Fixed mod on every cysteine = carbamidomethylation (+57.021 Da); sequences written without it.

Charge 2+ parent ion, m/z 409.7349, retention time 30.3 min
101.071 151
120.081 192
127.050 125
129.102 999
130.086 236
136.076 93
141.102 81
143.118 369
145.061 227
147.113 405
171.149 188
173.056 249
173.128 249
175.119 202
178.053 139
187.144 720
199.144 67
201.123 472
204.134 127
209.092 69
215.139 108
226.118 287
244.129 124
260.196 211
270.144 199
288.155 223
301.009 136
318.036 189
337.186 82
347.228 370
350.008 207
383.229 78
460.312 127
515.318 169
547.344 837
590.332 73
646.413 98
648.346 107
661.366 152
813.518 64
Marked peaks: 147.113 = y1, 260.196 = y2, 347.228 = y3, 460.312 = y4, 547.344 = y5, 646.413 = y6, 173.056 = b2, 129.102 = y1-H2O, 130.086 = y1-NH3, 145.061 = a2, 244.129 = a3, 270.144 = int SLS-H2O, 288.155 = int SLS
ID: DGVSLSLK
Confidence: 0.99
Chemical formula: C35H63N9O13; Precursor error: +0.9 ppm; Share of listed intensity explained: 47%; Bonds covered: 6 of 7

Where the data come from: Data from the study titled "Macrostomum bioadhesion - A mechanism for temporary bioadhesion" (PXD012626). Organism: Macrostomum lignano. Sample details: strain: DV1; material: adhesive footprints. Proteolysis was carried out with trypsin. Data were collected with HCD fragmentation on Q Exactive.